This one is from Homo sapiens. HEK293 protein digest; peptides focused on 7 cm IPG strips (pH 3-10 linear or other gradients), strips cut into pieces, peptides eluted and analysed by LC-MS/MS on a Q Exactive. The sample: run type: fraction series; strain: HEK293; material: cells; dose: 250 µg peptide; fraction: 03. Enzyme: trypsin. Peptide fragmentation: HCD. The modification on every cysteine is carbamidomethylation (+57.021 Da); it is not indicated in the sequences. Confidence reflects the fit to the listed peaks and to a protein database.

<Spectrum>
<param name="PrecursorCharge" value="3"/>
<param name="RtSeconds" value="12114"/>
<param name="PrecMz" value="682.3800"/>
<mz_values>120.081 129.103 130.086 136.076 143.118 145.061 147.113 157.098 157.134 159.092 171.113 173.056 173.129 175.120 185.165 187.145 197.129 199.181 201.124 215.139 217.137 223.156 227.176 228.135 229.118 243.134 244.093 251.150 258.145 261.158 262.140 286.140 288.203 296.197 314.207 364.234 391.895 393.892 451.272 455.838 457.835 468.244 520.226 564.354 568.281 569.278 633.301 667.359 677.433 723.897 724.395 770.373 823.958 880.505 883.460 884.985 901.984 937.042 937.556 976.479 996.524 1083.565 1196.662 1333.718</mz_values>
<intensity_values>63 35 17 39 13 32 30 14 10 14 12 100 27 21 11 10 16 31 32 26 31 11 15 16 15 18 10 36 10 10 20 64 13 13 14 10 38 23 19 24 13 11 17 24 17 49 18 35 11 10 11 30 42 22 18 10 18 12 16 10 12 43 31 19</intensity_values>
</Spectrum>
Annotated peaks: y1 = 147.113, y2 = 262.140, y4 = 520.226, y5 = 633.301, y6 = 770.373, y7 = 883.460, y8 = 996.524, y9 = 1083.565, y10 = 1196.662, y11 = 1333.718, y11(2+) = 667.359, y12(2+) = 723.897, y14(2+) = 823.958, y15(2+) = 880.505, y16(2+) = 937.042, b1 = 173.056, b2 = 286.140, y1-H2O = 129.103, y1-NH3 = 130.086, b4-H2O = 468.244, a1 = 145.061, a2 = 258.145, internal IS-CO = 173.129, internal LI-CO = 199.181, internal IS = 201.124, internal LE-CO = 215.139, internal LH-CO = 223.156, internal LI = 227.176, internal LE = 243.134, internal LH = 251.150, internal LIS-H2O = 296.197, internal LIS = 314.207, internal LLH = 364.234, y12(2+) 13C = 724.395
Interpretation: [+43.0058]-ELISLLHLSLLHLEEDK (prob. 0.99)
Molecular formula: C92H153N23O29
Calculated mass: 2044.1205 Da
Explained intensity: 60%
Bond coverage: 14 of 16
Source protein: Sperm-associated antigen 5 (SPAG5, Q96R06)
Organism: Homo sapiens
Residues whose order the peaks leave open: S4-L5